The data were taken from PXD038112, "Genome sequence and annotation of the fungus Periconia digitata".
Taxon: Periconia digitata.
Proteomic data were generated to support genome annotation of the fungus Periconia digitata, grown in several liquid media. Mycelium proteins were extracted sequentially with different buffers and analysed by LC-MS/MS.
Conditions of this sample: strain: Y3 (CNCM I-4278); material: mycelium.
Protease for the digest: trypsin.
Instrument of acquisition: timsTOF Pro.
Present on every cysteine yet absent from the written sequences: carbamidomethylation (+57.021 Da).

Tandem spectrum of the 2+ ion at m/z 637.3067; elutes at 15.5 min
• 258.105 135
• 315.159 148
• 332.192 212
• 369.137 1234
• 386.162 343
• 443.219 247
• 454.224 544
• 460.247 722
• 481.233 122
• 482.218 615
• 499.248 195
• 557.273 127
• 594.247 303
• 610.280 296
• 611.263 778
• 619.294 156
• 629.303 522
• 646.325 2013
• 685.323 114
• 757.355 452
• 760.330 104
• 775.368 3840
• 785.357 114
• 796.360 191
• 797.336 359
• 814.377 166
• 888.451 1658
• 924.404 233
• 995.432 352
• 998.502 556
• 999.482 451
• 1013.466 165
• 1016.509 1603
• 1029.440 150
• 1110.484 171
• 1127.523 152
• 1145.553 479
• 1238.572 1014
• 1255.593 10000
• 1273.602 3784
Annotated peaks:
- 332.19: y3
- 460.25: y4
- 646.33: y5
- 775.37: y6
- 888.45: y7
- 1016.51: y8
- 1145.55: y9
- 258.11: b2
- 386.16: b3
- 499.25: b4
- 814.38: b6
- 1013.47: b8
- 1127.52: b9
- 443.22: y4-NH3
- 629.30: y5-NH3
- 315.16: y5-NH3++
- 757.36: y6-H2O
- 998.50: y8-H2O
- 999.48: y8-NH3
- 369.14: b3-NH3
- 481.23: b4-H2O
- 482.22: b4-NH3
- 610.28: b5-H2O
- 611.26: b5-NH3
- 796.36: b6-H2O
- 797.34: b6-NH3
- 924.40: b7-H2O
- 1110.48: b9-NH3
- 1273.60: prec
Suggested sequence: QEQIEWQANK
Assignment confidence: near certain, 99%
PTMs: none
Formula: C55H84N16O19
Precursor error: -8.6 ppm
Bond coverage: 9 of 9
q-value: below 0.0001
Residues whose order the peaks leave open: none